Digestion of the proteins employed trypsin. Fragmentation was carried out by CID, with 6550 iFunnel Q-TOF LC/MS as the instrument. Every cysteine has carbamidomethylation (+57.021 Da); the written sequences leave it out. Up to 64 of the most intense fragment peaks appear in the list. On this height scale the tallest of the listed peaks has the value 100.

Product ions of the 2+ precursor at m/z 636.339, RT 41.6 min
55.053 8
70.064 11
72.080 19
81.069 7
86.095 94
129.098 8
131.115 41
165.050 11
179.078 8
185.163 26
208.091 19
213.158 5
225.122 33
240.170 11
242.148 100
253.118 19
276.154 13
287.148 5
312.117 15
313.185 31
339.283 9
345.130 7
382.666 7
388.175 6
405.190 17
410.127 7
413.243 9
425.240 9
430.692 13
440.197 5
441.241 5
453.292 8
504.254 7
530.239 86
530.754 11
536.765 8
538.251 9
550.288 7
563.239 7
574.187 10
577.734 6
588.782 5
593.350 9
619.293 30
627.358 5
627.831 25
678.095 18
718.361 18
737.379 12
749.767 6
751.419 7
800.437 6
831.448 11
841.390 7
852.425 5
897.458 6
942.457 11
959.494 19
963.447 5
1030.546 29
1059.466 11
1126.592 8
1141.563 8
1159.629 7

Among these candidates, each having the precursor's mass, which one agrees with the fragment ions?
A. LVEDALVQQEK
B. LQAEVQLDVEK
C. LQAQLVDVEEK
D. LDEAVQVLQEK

LQAQLVDVEEK (C).

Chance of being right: 0.90
Fragment ions: 72.080 -> imm(V) | 86.095 -> imm(L/I) | 185.163 -> int LV-CO | 213.158 -> int LV | 225.122 -> b2-NH3 | 242.148 -> b2 | 276.154 -> y2 | 313.185 -> b3 | 388.175 -> y3-NH3 | 405.190 -> y3 | 441.241 -> b4 | 504.254 -> y4 | 619.293 -> y5 | 627.831 -> prec-NH3 2+ | 718.361 -> y6 | 831.448 -> y7 | 942.457 -> y8-NH3 | 959.494 -> y8 | 1030.546 -> y9 | 1141.563 -> y10-NH3